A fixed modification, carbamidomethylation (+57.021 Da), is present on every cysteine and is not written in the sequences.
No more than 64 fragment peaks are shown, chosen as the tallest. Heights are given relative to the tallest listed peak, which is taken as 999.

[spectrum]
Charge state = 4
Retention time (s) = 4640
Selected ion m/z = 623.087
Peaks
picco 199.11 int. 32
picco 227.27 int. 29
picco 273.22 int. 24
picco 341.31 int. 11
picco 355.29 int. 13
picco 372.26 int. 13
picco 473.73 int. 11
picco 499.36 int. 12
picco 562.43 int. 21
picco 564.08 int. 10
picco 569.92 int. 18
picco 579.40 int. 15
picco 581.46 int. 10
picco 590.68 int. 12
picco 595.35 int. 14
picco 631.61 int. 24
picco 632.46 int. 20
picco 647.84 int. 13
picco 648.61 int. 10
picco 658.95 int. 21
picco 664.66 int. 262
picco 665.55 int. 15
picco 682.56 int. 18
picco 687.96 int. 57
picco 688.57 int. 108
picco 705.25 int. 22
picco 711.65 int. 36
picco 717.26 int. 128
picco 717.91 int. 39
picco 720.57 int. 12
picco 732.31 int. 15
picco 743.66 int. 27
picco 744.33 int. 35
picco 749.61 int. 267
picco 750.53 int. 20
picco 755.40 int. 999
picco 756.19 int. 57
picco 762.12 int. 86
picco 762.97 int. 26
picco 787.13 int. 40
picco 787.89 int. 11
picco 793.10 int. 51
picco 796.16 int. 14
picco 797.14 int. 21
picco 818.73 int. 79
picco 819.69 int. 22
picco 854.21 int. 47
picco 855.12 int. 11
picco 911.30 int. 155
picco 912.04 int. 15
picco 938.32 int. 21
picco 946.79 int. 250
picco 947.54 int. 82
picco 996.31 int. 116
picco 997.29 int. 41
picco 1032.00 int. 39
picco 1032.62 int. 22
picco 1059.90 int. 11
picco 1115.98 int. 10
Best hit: LINSAVANAINNHGFEHSNLIIK (confident, 99%)
PTMs: none
Chemical formula: C110H177N33O33
Calculated monoisotopic mass: 2488.3187 Da
Cleavages seen: 7 of 22
Protein: Large ribosomal subunit protein uL22 (rplV, Q601K9)
Order not shown by the fragments: S4-A5, N8-A9, N11-K23
Matched peaks: 199.11 (a(2)), 227.27 (b(2)), 664.66 (y(18)+++), 717.26 (y(20)+++), 755.40 (y(21)+++), 762.12 (y(13)++), 818.73 (y(14)++), 911.30 (y(16)++), 946.79 (y(17)++), 996.31 (y(18)++)

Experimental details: The study covers Mesomycoplasma hyopneumoniae 232 and Mycoplasma feriruminatoris. Washed cell pellets lysed in urea or SDS (FASP) buffer, reduced, alkylated, digested with Lys-C then trypsin, C18 desalted; nanoLC C18 120 min gradient on LTQ-Orbitrap Velos Pro, positive DDA top-20 CID. Digestion of the proteins employed trypsin. Fragmentation was carried out by CID, with LTQ Orbitrap Velos as the instrument. Fragment tolerance: 0.5 m/z.